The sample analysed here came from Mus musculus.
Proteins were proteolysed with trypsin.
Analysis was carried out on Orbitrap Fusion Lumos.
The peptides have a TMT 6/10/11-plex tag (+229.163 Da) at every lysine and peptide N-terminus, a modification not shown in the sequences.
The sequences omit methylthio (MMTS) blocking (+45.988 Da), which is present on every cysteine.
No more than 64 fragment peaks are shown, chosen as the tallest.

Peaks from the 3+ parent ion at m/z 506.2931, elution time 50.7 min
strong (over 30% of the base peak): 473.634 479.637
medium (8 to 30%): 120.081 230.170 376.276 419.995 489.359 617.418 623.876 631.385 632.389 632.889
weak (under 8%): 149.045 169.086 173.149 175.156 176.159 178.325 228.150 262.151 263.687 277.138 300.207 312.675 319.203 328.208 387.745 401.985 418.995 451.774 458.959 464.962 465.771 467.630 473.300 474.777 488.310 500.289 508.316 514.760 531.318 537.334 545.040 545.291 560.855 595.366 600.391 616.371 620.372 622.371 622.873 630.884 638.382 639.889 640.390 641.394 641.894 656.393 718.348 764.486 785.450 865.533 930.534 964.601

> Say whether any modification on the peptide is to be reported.
Yes, modified as follows: phosphorylation on S1.

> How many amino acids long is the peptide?
A total of 8 residues.

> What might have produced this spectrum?
S[Phospho]RVTFQLK
Chance of being right: 99%

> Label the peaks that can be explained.
473.634 precursor-H3PO4^3+, 489.359 y2, 376.276 y1, 120.081 immonium F, 617.418 y3, 230.170 intact tag, 600.391 y3-NH3, 465.771 b6-H3PO4^2+, 764.486 y4, 228.150 b2-H3PO4^2+, 865.533 y5, 277.138 b2^2+, 514.760 b6^2+, 328.208 b4-H3PO4^2+, 500.289 precursor-H2O^3+, 930.534 b6-H3PO4, 964.601 y6, 560.855 y7^2+

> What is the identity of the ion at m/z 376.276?
The ion at m/z 376.276 is y1, corresponding to the last residue (K), charge 1+.

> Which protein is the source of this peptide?
Myosin-2 (Myh2, G3UW82), residues 274 to 281; number of other genes with the same peptide: 4.